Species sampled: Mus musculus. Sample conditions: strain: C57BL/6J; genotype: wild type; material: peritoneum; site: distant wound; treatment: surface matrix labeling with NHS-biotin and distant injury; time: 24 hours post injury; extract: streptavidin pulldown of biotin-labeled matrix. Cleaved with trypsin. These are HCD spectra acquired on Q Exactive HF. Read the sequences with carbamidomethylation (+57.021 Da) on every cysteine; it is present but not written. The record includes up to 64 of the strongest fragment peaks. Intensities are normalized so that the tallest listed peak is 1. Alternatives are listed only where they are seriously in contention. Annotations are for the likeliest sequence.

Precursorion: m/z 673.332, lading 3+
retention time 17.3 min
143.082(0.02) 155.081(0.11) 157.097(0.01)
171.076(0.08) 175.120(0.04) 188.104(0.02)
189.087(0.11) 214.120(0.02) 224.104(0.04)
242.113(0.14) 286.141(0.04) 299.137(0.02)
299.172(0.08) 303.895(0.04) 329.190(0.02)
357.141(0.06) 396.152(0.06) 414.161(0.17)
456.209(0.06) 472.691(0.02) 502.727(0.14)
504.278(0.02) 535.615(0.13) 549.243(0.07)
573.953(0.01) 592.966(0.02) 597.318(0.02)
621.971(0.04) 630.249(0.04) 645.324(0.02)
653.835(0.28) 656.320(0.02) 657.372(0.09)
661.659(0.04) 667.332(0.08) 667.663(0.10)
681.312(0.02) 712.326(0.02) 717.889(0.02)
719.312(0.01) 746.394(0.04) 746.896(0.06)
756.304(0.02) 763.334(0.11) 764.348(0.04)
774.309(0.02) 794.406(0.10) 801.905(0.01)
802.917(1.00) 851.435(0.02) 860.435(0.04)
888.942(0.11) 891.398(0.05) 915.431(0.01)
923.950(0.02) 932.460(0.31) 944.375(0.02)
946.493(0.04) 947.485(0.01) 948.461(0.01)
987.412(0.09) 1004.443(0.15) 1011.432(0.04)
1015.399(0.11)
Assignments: 175.12: y1 +R | 657.37: y7 | 329.19: y7^2+ | 851.44: y9 +GH | 504.28: y10^2+ +R | 597.32: y12^2+ +GE | 653.84: y13^2+ +P[+15.9949] | 717.89: y14^2+ +K | 746.39: y15^2+ +G | 802.92: y16^2+ +P[+15.9949] | 860.44: y17^2+ +D | 888.94: y18^2+ +G | 592.97: y18^3+ | 932.46: y19^2+ +S | 621.97: y19^3+ | 155.08: b2 +GP | 242.11: b3 +S | 299.14: b4 +G | 414.16: b5 +D | 712.33: b8 +P[+15.9949]GK | 1011.43: b11 +P[+15.9949]GE | 681.31: b14^2+ +RGH | 645.32: y13-17^2+ | 794.41: y16-17^2+ | 923.95: y19-17^2+ | 224.10: b3-18 | 396.15: b5-18 | 214.12: a3 | 667.33: prec-18^3+ | 667.66: prec-17^3+ | 143.08: internal P[+15.9949]G-28 | 171.08: internal P[+15.9949]G | 299.17: internal P[+15.9949]GK | 357.14: internal PSGD | 746.90: y15^2+ isotope
Assignment: GPSGDP[+15.9949]GKP[+15.9949]GERGHP[+15.9949]GLAGAR (prob. 0.75)